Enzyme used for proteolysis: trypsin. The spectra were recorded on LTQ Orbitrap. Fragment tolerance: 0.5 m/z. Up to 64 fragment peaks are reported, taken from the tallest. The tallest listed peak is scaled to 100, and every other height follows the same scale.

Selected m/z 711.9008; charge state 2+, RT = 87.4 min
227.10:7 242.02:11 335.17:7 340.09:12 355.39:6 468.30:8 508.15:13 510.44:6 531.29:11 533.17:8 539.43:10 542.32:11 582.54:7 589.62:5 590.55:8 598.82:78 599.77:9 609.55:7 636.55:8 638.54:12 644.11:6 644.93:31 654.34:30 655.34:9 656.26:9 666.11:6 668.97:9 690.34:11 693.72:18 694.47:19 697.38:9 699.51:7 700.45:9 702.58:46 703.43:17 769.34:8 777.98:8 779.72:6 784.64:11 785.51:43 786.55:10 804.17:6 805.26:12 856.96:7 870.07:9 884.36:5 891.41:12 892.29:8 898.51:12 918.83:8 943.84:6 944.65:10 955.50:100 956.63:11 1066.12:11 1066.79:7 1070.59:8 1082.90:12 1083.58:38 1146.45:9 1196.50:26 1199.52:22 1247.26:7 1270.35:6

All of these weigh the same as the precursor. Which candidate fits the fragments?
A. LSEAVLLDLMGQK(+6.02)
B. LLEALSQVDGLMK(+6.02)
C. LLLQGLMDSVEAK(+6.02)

Candidate C.

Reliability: 99%
Peak identities: {"227.10": "b2", "335.17": "y3-H2O", "340.09": "b3", "468.30": "b4", "508.15": "b5-NH3", "539.43": "y5", "542.32": "y10²⁺", "598.82": "y11²⁺", "638.54": "b6", "654.34": "y6", "655.34": "y6 13C", "702.58": "p-H2O²⁺", "769.34": "b7", "785.51": "y7", "786.55": "y7 13C", "884.36": "b8", "898.51": "y8", "955.50": "y9", "956.63": "y9 13C", "1070.59": "b10", "1083.58": "y10", "1196.50": "y11", "1199.52": "b11"}